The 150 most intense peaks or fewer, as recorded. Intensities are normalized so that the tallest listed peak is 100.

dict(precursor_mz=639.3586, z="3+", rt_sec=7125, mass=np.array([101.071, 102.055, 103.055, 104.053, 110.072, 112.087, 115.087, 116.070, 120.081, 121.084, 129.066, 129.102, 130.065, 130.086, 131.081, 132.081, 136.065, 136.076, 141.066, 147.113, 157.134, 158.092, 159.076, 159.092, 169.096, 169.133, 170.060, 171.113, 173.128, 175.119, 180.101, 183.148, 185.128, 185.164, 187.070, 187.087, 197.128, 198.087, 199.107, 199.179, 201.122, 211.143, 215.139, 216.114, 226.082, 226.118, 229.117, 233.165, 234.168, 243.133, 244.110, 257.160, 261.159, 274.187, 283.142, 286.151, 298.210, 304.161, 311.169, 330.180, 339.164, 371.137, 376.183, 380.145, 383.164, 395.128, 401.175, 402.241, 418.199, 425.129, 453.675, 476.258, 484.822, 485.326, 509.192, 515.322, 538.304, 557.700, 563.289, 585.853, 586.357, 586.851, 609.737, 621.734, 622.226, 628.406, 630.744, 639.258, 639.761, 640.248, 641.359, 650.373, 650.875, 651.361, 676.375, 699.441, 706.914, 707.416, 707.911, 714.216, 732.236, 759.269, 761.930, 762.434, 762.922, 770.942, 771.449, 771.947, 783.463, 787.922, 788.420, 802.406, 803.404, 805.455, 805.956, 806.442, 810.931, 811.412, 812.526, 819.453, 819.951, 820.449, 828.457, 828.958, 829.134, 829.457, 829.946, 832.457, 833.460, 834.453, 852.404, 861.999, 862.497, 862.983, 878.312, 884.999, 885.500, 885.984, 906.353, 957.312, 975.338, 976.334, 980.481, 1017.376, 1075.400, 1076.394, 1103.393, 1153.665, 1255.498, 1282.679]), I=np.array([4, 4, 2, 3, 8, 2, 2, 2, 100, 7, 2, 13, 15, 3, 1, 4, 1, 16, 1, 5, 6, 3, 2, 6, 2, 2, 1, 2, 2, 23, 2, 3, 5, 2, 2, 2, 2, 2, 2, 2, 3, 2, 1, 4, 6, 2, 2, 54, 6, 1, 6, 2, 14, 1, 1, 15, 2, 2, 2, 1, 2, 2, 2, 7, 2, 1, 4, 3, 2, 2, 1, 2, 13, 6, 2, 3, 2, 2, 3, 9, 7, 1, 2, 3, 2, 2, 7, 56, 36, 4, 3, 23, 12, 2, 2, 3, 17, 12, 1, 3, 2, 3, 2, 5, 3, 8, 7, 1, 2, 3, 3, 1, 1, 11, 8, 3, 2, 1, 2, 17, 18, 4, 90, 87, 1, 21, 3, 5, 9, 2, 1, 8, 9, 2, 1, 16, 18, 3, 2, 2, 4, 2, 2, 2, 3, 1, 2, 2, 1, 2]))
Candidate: FLS[Formyl]QIESDRLALLQVR
Confidence: 90%
Molecular formula: C85H142N24O26; Error: +0.7 ppm; Bond coverage: 14 of 15; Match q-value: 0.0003; Neutral mass: 1915.054 Da
Peak annotations:
mz,ion
175.12,y1
274.19,y2
402.24,y3
515.32,y4
628.41,y5
699.44,y6
812.53,y7
484.82,y8++
585.85,y10++
650.37,y11++
706.91,y12++
770.94,y13++
828.46,y14++
885.00,y15++
261.16,b2
376.18,b3
158.09,y1-NH3
257.16,y2-NH3
1153.67,y10-NH3
641.36,y11-H2O++
761.93,y13-H2O++
762.43,y13-NH3++
819.45,y14-H2O++
233.17,a2
157.13,LA-CO internal
185.13,LA internal
201.12,LS[Formyl]-CO internal
215.14,IE-CO internal
229.12,LS[Formyl] internal
243.13,IE internal
298.21,LAL internal
101.07,immonium Q
102.06,immonium E
112.09,immonium R-NH3
120.08,immonium F
121.08,immonium F M+1
234.17,a2 M+1
485.33,y8++ M+1
586.36,y10++ M+1
650.88,y11++ M+1
707.42,y12++ M+1
771.45,y13++ M+1
771.95,y13++ M+2
819.95,y14-H2O++ M+1
820.45,y14-H2O++ M+2
828.96,y14++ M+1
829.46,y14++ M+2
885.50,y15++ M+1

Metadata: The sample was obtained from Mus musculus. Sample details: genotype: wild type; material: heart; extract: integral membrane fraction (carbonate-extracted); time: adult. Protein digestion was performed with trypsin.